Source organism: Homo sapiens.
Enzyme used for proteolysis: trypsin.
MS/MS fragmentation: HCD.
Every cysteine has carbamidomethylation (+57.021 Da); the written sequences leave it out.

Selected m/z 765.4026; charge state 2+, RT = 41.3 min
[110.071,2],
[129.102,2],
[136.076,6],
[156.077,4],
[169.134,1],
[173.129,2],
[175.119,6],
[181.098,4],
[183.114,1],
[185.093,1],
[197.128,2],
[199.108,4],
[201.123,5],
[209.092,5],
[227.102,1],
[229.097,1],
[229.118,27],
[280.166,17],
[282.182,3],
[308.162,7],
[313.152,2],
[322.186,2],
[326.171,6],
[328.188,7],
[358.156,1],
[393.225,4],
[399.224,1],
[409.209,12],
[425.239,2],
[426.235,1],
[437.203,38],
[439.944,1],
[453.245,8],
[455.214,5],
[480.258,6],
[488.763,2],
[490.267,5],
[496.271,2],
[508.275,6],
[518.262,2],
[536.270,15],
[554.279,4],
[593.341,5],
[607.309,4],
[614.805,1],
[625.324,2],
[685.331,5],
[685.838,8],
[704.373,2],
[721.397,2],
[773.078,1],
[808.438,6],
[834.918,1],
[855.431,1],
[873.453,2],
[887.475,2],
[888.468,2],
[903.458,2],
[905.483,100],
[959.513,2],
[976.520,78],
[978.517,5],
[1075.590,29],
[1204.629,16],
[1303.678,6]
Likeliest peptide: EPVEVAPSQLSAFR
Match confidence: 0.99
Modifications: none | Formula: C68H108N18O22 | Monoisotopic mass: 1528.7886 Da | Precursor mass error: +1.4 ppm | Backbone bonds with an ion: 12 of 13 | From protein: Carbonic anhydrase 5A, mitochondrial (CA5A, P35218) | Species: Homo sapiens
Peak annotations: [(169.13, "internal-PV-CO"), (173.13, "internal-LS-CO"), (175.12, "y1"), (183.11, "internal-LS-H2O"), (185.09, "internal-PS"), (197.13, "internal-PV"), (199.11, "a2"), (201.12, "internal-LS"), (209.09, "b2-H2O"), (227.10, "b2"), (229.12, "internal-VE"), (308.16, "b3-H2O"), (313.15, "internal-PSQ"), (322.19, "y2"), (326.17, "b3"), (328.19, "internal-VEV"), (393.23, "y3"), (399.22, "internal-VEVA"), (425.24, "internal-PVEV"), (426.24, "internal-PSQL"), (437.20, "b4-H2O"), (453.25, "y8++"), (455.21, "b4"), (480.26, "y4"), (488.76, "y9++"), (536.27, "b5-H2O"), (554.28, "b5"), (593.34, "y5"), (607.31, "b6-H2O"), (625.32, "b6"), (721.40, "y6"), (808.44, "y7"), (887.48, "y8-H2O"), (888.47, "y8-NH3"), (905.48, "y8"), (976.52, "y9"), (1075.59, "y10"), (1204.63, "y11")]